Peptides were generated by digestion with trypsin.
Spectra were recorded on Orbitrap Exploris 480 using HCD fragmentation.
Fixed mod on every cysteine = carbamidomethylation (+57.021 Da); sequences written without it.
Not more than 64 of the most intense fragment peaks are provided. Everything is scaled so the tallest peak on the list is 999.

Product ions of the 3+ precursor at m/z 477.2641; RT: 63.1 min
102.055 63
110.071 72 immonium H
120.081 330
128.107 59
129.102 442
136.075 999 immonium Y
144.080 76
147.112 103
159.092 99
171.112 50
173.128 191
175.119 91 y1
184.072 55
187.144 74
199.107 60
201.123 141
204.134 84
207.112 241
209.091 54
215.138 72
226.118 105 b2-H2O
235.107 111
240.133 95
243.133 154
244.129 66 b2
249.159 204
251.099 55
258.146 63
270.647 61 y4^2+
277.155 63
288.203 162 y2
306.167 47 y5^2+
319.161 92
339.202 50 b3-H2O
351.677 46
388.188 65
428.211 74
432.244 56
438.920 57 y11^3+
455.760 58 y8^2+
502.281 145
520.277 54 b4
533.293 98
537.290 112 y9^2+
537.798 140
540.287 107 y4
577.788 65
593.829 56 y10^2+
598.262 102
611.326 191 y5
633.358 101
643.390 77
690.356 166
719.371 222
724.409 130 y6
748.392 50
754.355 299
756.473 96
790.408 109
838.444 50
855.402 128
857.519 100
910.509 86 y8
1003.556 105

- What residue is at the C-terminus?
  Arginine, written R.

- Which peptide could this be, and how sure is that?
  DKLYSVIAHDLR, probability 99%